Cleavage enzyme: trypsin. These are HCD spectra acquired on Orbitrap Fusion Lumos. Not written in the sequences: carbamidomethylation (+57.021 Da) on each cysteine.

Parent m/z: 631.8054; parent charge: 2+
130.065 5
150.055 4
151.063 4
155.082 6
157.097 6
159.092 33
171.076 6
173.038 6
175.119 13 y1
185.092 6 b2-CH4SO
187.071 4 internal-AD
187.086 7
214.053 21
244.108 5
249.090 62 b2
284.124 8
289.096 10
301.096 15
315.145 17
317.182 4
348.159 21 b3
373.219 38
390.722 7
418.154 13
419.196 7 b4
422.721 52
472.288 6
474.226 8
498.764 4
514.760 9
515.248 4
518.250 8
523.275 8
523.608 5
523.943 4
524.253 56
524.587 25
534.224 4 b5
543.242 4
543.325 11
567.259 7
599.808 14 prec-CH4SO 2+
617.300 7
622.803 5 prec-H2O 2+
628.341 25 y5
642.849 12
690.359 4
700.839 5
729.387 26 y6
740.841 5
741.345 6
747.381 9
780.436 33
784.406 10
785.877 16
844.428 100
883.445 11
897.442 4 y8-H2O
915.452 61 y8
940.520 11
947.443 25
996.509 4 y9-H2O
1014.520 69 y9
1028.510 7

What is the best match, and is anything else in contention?
* TM(ox)VADTPENLR	very high, 99%

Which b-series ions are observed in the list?
b2, b3, b4 and b5.

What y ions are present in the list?
y1, y5, y6, y8 and y9.

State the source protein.
LIM and SH3 domain protein 1 (LASP1, Q14847), residues 63 to 73.